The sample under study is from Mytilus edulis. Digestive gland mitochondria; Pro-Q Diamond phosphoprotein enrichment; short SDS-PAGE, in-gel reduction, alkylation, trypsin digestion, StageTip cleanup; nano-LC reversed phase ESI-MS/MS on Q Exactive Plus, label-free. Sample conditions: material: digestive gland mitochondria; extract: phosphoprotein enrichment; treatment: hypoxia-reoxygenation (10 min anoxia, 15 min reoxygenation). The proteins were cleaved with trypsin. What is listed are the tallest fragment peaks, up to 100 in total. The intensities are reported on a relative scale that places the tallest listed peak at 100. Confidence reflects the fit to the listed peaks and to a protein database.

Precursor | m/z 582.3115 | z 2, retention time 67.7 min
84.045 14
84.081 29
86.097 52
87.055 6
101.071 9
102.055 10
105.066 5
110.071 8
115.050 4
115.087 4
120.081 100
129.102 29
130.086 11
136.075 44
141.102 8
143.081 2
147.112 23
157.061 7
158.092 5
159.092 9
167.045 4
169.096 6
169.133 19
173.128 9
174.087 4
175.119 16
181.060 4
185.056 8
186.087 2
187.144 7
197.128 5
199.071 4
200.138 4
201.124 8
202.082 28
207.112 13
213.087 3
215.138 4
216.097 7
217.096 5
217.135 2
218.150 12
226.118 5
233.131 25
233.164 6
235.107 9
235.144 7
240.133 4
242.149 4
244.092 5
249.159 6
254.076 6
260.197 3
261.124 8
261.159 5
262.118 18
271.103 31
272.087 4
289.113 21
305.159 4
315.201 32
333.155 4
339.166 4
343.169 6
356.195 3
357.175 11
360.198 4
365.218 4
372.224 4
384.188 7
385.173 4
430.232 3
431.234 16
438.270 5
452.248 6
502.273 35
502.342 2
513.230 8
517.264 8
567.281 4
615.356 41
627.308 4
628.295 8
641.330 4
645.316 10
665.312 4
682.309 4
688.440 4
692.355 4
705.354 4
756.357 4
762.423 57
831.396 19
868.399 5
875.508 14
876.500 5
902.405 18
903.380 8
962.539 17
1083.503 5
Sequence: SNSLFLAANAR - 99%
Formula: C50H82N16O16; Calculated monoisotopic mass: 1162.6095 Da; Mass error: -0.9 ppm; Intensity explained: 46%; Bond coverage: 8 of 10
Ions assigned: imm F at 120.081, y7 at 762.423, imm L/I at 86.097, y6 at 615.356, y5 at 502.273, b3-18 at 271.103, b2 at 202.082, b3 at 289.113, y9 at 962.539, y1 at 175.119, y4 at 431.234, y8 at 875.508, b6-17 at 645.316, int SL-28 at 173.128, b2-17 at 185.056, int SL at 201.124, b4-18 at 384.188, imm N at 87.055, int LF-28 at 233.164, y3-17 at 343.169, y1-17 at 158.092, int LF at 261.159, int AA-28 at 115.087, b3-17 at 272.087, b4-17 at 385.173, a2 at 174.087, y3 at 360.198, int AA at 143.081, int AN at 186.087